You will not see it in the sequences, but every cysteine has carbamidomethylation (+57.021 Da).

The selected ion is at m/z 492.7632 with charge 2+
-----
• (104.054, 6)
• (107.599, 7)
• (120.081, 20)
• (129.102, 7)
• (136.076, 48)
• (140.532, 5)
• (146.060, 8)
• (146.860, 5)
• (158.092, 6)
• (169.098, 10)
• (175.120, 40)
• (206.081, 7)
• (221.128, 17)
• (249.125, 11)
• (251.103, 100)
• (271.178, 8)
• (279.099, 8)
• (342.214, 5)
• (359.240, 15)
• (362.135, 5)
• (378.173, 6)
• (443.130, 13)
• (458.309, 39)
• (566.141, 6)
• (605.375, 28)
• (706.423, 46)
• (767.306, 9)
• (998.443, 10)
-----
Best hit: DYTFVALR (99%)
Calculated monoisotopic mass: 983.5076 Da; Mass error: +4.3 ppm; Bonds covered: 5 of 7; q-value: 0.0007; Source protein: Alpha-2-macroglobulin domain-containing protein (HMPREF9195_01660, A0AA87NR55); Residues: 1946-1953; Order not shown by the fragments: D1-Y2, A6-L7
Peak annotations: 175.12 [y1]; 359.24 [y3]; 458.31 [y4]; 605.38 [y5]; 706.42 [y6]; 279.10 [b2]; 158.09 [y1-NH3]; 271.18 [y2-NH3]; 342.21 [y3-NH3]; 362.14 [b3-H2O]; 251.10 [a2]; 221.13 [internal-TF-CO]; 249.13 [internal-TF]; 120.08 [immonium F]; 136.08 [immonium Y]

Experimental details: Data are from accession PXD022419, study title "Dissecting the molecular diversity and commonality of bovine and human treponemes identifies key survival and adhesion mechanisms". Enzyme: trypsin. The instrument in this experiment was Q Exactive.